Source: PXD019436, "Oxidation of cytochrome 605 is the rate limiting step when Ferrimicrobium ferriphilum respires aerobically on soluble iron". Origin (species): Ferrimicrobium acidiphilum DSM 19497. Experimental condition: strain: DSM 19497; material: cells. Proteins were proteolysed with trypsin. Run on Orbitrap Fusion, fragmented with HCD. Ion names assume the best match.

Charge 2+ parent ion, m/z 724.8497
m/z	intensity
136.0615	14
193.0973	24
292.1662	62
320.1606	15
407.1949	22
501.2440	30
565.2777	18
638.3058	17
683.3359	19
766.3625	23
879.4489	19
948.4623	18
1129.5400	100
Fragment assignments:
193.0973,a1
292.1662,a2
320.1606,b2
407.1949,b3
501.2440,y4
565.2777,y9++
638.3058,y5
683.3359,b5
766.3625,y6
879.4489,y7
948.4623,b7
1129.5400,y9
Ranking: {"(+57.02)-YVSYLQHPNDR": "55%"}
Observed mass: 1447.685 Da